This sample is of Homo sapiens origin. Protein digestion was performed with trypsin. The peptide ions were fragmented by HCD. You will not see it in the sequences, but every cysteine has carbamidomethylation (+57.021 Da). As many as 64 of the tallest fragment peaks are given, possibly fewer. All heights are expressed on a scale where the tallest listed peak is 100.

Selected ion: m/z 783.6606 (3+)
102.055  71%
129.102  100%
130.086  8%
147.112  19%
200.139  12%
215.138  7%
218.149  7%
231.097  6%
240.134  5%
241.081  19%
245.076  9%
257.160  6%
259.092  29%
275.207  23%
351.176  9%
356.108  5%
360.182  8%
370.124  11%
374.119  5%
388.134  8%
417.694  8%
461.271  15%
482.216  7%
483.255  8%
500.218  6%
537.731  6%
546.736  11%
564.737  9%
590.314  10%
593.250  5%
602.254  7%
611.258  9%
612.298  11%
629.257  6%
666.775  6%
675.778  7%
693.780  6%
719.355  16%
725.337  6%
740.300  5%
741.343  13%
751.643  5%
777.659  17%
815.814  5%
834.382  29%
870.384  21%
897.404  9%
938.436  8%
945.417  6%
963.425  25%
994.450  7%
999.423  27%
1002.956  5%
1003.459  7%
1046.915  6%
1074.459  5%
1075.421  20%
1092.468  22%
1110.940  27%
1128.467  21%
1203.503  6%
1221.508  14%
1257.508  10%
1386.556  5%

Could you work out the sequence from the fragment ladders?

The precursor m/z of 783.6606 at charge 3+ translates to a neutral mass of 2347.960 Da.

y-ion series, C-terminus onward, starting at 19.018 (water plus a proton):
y1 147.112: +128.094 = K
y2 275.207: +128.095 = K
y(n) 461.271: +186.064 = a gap consistent with W, or A + D, or E + G
y(n) 590.314: +129.043 = E
y(n) 719.355: +129.041 = E
y(n) 834.382: +115.027 = D
y(n) 963.425: +129.043 = E
y(n) 1092.468: +129.043 = E
y(n) 1221.508: +129.040 = E
Delta mass, final y ion to intact peptide (MH+): 1127.46 = an unread stretch

Take a proton (1.007) as the start and read the b series from the N-terminus:
b2 200.139: +199.132 = a gap consistent with A + K
b3 257.160: +57.021 = G
b5 483.255: +226.095 = a gap consistent with E + P
b6 612.298: +129.043 = E
b7 741.343: +129.045 = E
b8 870.384: +129.041 = E
b9 999.423: +129.039 = E
b10 1128.467: +129.044 = E
b11 1257.508: +129.041 = E
b12 1386.556: +129.048 = E

These steps get as far as <gap 199.132>G<gap 226.095>EEEEEEEEDEE<gap 186.064>KK, leaving the gaps open.

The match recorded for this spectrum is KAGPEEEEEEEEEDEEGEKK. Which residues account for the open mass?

The gap of 199.132 is KA, calculated 199.132.
The gap of 226.095 is PE, calculated 226.095.
The gap of 186.064 is GE, calculated 186.064.
The whole peptide comes to 2347.966 Da, against 2347.960 measured.

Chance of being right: 99%
Ions assigned: y1 +K 147.112; y2 +K 275.207; y4 +GE 461.271; y5 +E 590.314; y6 +E 719.355; y6²⁺ 360.182; y7 +D 834.382; y7²⁺ 417.694; y8 +E 963.425; y8²⁺ 482.216; y9 +E 1092.468; y9²⁺ 546.736; y10 +E 1221.508; y10²⁺ 611.258; y11²⁺ +E 675.778; y12²⁺ +E 740.300; y17²⁺ 1046.915; y18²⁺ +G 1075.421; y19²⁺ +A 1110.940; b2 +KA 200.139; b3 +G 257.160; b5 +PE 483.255; b6 +E 612.298; b7 +E 741.343; b8 +E 870.384; b9 +E 999.423; b9²⁺ 500.218; b10 +E 1128.467; b10²⁺ 564.737; b11 +E 1257.508; b11²⁺ 629.257; b12 +E 1386.556; b12²⁺ 693.780; b14²⁺ +ED 815.814; y1-H2O 129.102; y1-NH3 130.086; y6-H2O²⁺ 351.176; y8-H2O 945.417; y9-H2O 1074.459; y9-H2O²⁺ 537.731; y10-H2O 1203.503; y10-H2O²⁺ 602.254; y11-H2O²⁺ 666.775; b3-NH3 240.134; prec-H2O³⁺ 777.659; int EE-CO 231.097; int EE-H2O 241.081; int ED 245.076; int EE 259.092; int EED-H2O 356.108; int EEE-H2O 370.124; int EED 374.119; int EEE 388.134; imm. E 102.055